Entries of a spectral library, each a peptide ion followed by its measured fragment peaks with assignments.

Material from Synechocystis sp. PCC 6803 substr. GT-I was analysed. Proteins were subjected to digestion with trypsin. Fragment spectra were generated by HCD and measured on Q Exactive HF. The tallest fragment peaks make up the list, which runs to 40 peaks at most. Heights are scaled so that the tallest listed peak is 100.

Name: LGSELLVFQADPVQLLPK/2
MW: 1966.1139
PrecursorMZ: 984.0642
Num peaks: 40
175.119 4
242.150 5 QL internal
244.166 15 y2
301.118 4
325.187 4 PVQ internal
357.250 4 y3
369.177 6 b4-H2O
387.188 11 b4
438.272 6 PVQL internal
455.250 4
472.277 6 a5
482.260 7 b5-H2O
500.272 12 b5
522.302 10
541.288 4
551.355 5 PVQLL internal
595.347 6 b6-H2O
598.393 5 y5
599.340 7
605.285 6
613.357 9 b6
712.425 5 b7
794.514 16 y7
894.417 4
899.459 4
909.537 7 y8
921.447 100
936.479 5
962.413 5
980.581 10 y9
1012.544 5
1091.613 4 y10-NH3
1108.637 9 y10
1139.594 4
1148.496 6
1249.488 4
1255.705 29 y11
1332.615 4
1354.772 17 y12
1467.860 7 y13
How sure: 0.99

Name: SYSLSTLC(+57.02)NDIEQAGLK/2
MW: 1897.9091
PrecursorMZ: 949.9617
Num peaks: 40
136.076 8 imm. Y
147.113 10 y1
173.129 9 SL-CO internal
201.124 14 SL internal
223.108 40 a2
251.103 38 b2
270.145 5 SLS-H2O internal
284.160 7
288.155 6 SLS internal
317.219 20 y3
320.124 52 b3-H2O
338.135 45 b3
353.183 7 IEQ-H2O internal
371.193 8 IEQ internal
388.256 22 y4
405.213 8
433.208 25 b4-H2O
451.218 6 b4
473.166 5
490.193 5
499.288 5 y5-NH3
502.229 5
516.314 19 y5
520.240 4 b5-H2O
585.267 7
603.276 11
645.357 25 y6
716.361 6
758.442 18 y7
873.469 14 y8
987.511 35 y9
1130.517 10 y10-NH3
1147.542 100 y10
1260.626 56 y11
1361.674 51 y12
1412.685 9
1431.679 6 y13-NH3
1448.706 68 y13
1561.786 8 y14
1648.823 8 y15
How sure: 0.99

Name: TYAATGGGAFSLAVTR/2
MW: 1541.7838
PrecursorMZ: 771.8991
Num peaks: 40
110.072 18
136.076 53 imm. Y
175.119 21 y1
183.113 17
200.140 46
210.124 12
213.087 20
228.135 25
235.144 44
237.123 69 a2
265.118 77 b2
336.156 71 b3
373.209 27
391.194 12
407.193 12 b4
609.335 18
637.261 13
646.388 22 y6
657.661 25
657.995 15
670.827 15
762.347 23
793.458 25 y7
836.462 18
864.494 14 y8
921.517 24 y9
937.464 19
959.482 17
965.505 15
978.538 44 y10
985.989 16
1035.560 100 y11
1128.566 12
1136.607 72 y12
1200.484 20
1201.492 26
1207.645 45 y13
1278.683 36 y14
1313.577 19
1314.573 25
How sure: 0.99